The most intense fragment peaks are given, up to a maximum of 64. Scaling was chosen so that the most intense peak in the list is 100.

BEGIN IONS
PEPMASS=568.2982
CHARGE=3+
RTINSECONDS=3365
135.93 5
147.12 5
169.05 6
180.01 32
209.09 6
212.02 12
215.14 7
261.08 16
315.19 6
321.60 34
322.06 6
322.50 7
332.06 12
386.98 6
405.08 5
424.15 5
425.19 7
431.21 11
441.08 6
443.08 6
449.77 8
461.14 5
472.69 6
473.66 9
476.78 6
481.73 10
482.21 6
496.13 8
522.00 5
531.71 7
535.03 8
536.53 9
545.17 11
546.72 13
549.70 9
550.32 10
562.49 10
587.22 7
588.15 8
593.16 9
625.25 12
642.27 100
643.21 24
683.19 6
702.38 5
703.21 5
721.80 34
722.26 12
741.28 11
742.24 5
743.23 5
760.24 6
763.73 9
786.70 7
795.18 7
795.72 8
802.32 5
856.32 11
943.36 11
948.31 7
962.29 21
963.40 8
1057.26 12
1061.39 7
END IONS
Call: IM[Oxidation]SGLKNSDVPNVNAK (near certain)
Chemical formula: C71H123N21O25S
Theoretical neutral mass: 1701.8720 Da
Intensity explained: 57%
Backbone bonds with an ion: 13 of 15
Order not shown by the fragments: S3-G4, N14-A15
Fragment ions: y1 = 147.12 | b2 = 261.08 | y6²⁺ = 321.60 | y3 = 332.06 | b4-H2O = 386.98 | b4 = 405.08 | b8²⁺ = 424.15 | y4 = 431.21 | b9²⁺ or y14³⁺ = 481.73 | y5 = 545.17 | precursor-H2O³⁺ = 562.49 | y11²⁺ = 593.16 | y6-NH3 = 625.25 | y6 = 642.27 | y6 13C = 643.21 | y14²⁺ = 721.80 | y7 = 741.28 | b7 = 760.24 | y15²⁺ = 795.72 | y8 = 856.32 | y9 = 943.36 | b9 = 962.29 | b9 13C = 963.40 | y10 = 1057.26 | b10 = 1061.39

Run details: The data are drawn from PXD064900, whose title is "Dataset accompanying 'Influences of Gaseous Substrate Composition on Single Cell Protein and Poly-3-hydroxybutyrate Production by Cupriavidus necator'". The sample analysed here came from Cupriavidus necator H16. Sample details: strain: H16 (ATCC 17699); material: cell pellet; medium: defined minimal medium DSM 55 modified. Enzyme: trypsin. The mass spectrometer was Orbitrap Fusion Lumos. Fragment masses are of low resolution, good to about 0.5 m/z.